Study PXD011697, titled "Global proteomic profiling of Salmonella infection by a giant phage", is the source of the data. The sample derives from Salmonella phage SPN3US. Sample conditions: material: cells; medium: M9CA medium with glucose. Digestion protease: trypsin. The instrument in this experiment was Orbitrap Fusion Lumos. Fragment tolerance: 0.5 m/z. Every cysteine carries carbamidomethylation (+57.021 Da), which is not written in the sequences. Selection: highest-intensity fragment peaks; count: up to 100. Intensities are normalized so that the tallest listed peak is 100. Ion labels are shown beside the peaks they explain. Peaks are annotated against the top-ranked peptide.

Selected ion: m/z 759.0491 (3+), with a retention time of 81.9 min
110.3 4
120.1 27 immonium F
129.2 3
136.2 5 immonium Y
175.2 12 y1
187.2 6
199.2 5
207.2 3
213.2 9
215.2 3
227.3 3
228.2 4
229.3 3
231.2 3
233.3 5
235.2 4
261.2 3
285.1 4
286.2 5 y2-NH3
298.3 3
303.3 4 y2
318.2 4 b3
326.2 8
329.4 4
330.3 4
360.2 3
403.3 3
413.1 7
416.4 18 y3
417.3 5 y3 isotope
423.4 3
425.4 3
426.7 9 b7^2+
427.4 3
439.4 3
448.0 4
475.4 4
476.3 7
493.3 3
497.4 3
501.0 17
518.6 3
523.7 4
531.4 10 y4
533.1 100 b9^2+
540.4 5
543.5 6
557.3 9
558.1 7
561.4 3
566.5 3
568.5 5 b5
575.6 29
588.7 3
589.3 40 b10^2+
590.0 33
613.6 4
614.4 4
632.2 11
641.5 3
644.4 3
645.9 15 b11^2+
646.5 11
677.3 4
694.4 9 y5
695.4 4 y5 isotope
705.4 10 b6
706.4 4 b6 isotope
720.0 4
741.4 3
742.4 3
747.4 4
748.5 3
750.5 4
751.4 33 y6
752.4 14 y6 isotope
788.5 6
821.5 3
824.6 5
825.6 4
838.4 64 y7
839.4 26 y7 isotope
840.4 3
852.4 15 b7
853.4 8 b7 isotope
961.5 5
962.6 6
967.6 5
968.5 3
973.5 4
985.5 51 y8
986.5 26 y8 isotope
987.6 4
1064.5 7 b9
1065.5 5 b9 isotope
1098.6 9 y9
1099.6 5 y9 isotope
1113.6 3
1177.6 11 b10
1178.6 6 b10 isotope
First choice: LGM[+15.9949]LHHFPDLLFSGYDIQR
Estimated probability: 99%
PTMs: oxidation on M3
Chemical formula: C105H155N27O28S
Calculated monoisotopic mass: 2274.1256 Da
Backbone bonds with an ion: 14 of 18
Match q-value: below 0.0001
Observed mass: 2274.125 Da